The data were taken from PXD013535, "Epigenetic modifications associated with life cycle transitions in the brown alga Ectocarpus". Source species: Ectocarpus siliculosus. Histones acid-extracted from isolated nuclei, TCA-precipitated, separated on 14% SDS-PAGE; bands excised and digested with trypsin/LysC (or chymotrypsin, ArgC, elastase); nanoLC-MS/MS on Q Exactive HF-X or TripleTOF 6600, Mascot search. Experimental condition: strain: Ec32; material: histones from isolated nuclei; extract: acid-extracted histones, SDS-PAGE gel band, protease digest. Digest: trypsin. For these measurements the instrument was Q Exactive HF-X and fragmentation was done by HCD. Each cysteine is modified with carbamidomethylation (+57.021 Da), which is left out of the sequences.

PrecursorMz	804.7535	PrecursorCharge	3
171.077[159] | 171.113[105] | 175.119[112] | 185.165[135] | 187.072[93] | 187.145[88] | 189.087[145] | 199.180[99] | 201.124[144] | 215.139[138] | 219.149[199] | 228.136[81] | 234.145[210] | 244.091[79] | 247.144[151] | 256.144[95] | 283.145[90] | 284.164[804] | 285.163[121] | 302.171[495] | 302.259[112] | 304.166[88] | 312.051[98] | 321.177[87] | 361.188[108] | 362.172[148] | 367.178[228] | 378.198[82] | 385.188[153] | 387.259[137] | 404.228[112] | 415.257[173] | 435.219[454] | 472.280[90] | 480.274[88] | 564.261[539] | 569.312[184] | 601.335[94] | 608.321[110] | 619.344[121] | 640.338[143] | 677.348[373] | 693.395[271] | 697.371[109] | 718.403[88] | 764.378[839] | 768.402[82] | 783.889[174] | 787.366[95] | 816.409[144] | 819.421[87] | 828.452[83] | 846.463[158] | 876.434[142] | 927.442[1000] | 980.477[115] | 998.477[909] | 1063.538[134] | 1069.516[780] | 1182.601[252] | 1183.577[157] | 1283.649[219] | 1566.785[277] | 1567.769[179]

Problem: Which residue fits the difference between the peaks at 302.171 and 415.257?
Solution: The distance between the peaks is 113.086, which fits the residue mass of leucine or isoleucine (L/I), 113.084.

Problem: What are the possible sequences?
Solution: STLIGFVGAPWTLAAYSIEGGSSK
ID confidence: 99%

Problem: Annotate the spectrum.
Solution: 234.15 -> y2, 321.18 -> y3, 378.20 -> y4, 435.22 -> y5, 564.26 -> y6, 677.35 -> y7, 764.38 -> y8, 927.44 -> y9, 998.48 -> y10, 1069.52 -> y11, 1182.60 -> y12, 1283.65 -> y13, 1566.79 -> y15, 783.89 -> y15^2, 189.09 -> b2, 302.17 -> b3, 415.26 -> b4, 472.28 -> b5, 619.34 -> b6, 980.48 -> y10-18, 171.08 -> b2-18, 284.16 -> b3-18, 601.34 -> b6-18, 387.26 -> a4, 171.11 -> int(IG), 187.07 -> int(EG), 187.15 -> int(TL-28), 201.12 -> int(SI), 215.14 -> int(TL), 219.15 -> int(FV-28), 228.14 -> int(VGA), 244.09 -> int(EGG), 247.14 -> int(FV), 304.17 -> int(GFV), 361.19 -> int(GFVG), 367.18 -> int(PWT-18), 385.19 -> int(PWT), 569.31 -> int(PWTLA)

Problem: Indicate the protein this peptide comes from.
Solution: Uroporphyrinogen decarboxylase, chloroplast (UROD1, D7FQS7), residues 180 to 203.

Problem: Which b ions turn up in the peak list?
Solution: b2, b3, b4, b5 and b6.

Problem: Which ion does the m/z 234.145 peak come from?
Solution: The signal at m/z 234.145 is annotated y2: the last 2 residues (SK), charge 1+.